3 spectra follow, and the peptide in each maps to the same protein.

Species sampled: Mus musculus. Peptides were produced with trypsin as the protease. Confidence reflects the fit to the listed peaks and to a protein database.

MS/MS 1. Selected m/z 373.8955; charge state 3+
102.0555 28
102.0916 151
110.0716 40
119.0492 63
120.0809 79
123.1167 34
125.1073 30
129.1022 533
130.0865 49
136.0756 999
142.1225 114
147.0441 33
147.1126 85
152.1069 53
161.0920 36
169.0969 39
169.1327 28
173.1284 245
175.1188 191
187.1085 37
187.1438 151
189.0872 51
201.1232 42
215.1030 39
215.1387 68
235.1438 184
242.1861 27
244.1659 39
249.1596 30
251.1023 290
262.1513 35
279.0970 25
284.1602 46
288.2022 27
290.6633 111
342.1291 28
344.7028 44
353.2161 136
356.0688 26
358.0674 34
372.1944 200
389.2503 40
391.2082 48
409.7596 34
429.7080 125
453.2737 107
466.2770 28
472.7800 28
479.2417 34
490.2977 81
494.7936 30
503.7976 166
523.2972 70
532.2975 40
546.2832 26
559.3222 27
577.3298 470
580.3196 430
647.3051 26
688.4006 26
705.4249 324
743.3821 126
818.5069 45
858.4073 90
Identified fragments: 175.1188 (y1), 288.2022 (y2), 389.2503 (y3), 490.2977 (y4), 577.3298 (y5), 705.4249 (y6), 353.2161 (y6++), 818.5069 (y7), 409.7596 (y7++), 453.2737 (y8++), 503.7976 (y9++), 215.1387 (b2), 559.3222 (y5-H2O), 688.4006 (y6-NH3), 344.7028 (y6-NH3++), 494.7936 (y9-H2O++), 284.1602 (b3-H2O), 187.1438 (a2)
Top hit: LTSIKSTTLR (99%)
Probably mixed in: YVDYGGYKR (3+), giving 466.2770 (y3), 523.2972 (y4), 580.3196 (y5), 743.3821 (y6), 858.4073 (y7)

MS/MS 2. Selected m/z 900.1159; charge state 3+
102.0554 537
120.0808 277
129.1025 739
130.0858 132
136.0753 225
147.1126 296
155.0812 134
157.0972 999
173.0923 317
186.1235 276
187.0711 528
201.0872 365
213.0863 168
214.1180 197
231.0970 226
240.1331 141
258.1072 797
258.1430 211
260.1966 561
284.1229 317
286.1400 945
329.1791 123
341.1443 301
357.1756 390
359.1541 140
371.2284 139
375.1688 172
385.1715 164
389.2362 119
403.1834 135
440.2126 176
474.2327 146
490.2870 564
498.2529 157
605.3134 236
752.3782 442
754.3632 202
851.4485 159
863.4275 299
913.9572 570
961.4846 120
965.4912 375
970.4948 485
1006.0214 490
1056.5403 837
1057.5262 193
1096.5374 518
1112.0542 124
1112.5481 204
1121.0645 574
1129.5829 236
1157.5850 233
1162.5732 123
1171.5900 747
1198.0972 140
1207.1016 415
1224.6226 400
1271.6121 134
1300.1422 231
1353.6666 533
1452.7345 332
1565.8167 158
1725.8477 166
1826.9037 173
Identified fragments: 147.1126 (y1), 260.1966 (y2), 389.2362 (y3), 490.2870 (y4), 605.3134 (y5), 752.3782 (y6), 851.4485 (y7), 965.4912 (y8), 1096.5374 (y9), 1224.6226 (y10), 1353.6666 (y11), 1452.7345 (y12), 1565.8167 (y13), 1725.8477 (y14), 863.4275 (y14++), 1826.9037 (y15), 913.9572 (y15++), 970.4948 (y16++), 1006.0214 (y17++), 1056.5403 (y18++), 1121.0645 (y19++), 1171.5900 (y20++), 1207.1016 (y21++), 1271.6121 (y22++), 1300.1422 (y23++), 157.0972 (b2), 286.1400 (b3), 357.1756 (b4), 130.0858 (y1-NH3), 371.2284 (y3-H2O), 961.4846 (y16-H2O++), 1112.0542 (y19-H2O++), 1112.5481 (y19-NH3++), 1162.5732 (y20-H2O++), 1198.0972 (y21-H2O++), 440.2126 (b5-H2O), 129.1025 (a2), 258.1430 (a3), 329.1791 (a4), 155.0812 (int AT-H2O), 173.0923 (int AT), 186.1235 (int NV-CO), 187.0711 (int GE), 201.0872 (int EA), 213.0863 (int TE-H2O), 214.1180 (int NV), 231.0970 (int TE), 258.1072 (int GEA), 359.1541 (int GEAT), 375.1688 (int LTC(+57.02)), 403.1834 (int ATET), 102.0554 (immonium E), 120.0808 (immonium F)
Top hit: VGEATETALTC(+57.02)LVEKMNVFDTELK (99%)

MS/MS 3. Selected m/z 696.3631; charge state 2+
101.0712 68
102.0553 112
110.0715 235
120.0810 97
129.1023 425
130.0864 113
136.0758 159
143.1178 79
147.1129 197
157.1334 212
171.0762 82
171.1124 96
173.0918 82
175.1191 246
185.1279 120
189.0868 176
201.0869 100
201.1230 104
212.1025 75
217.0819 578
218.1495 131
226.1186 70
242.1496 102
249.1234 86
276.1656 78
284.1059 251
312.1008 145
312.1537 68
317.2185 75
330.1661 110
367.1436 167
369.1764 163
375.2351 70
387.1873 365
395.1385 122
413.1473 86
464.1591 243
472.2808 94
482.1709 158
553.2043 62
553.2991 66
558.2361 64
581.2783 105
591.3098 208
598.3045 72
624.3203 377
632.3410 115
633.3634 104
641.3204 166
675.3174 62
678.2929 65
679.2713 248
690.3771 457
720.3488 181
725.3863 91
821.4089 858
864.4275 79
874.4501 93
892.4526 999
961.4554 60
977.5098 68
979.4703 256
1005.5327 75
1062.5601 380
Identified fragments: 147.1129 (y1), 218.1495 (y2), 317.2185 (y3), 690.3771 (y8), 892.4526 (y10), 1005.5327 (y11), 1062.5601 (y12), 217.0819 (b2), 330.1661 (b3), 387.1873 (b4), 129.1023 (y1-H2O), 130.0864 (y1-NH3), 201.1230 (y2-NH3), 472.2808 (y5-NH3), 874.4501 (y10-H2O), 312.1537 (b3-H2O), 369.1764 (b4-H2O), 553.2991 (b6-H2O), 189.0868 (a2), 143.1178 (int IG-CO), 157.1334 (int IA-CO), 171.1124 (int IG), 173.0918 (int TA), 185.1279 (int IA), 242.1496 (int GIA), 102.0553 (immonium E)
Top hit: SEIGIAMGSGTAVAK (99%)

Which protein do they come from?
Sarcoplasmic/endoplasmic reticulum calcium ATPase 2 (Atp2a2, O55143).

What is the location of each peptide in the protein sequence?
LTSIKSTTLR (165-174), VGEATETALTCLVEKMNVFDTELK (437-460), SEIGIAMGSGTAVAK (713-727).

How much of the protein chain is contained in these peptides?
The protein has 1044 residues and they cover 49 of them (5%).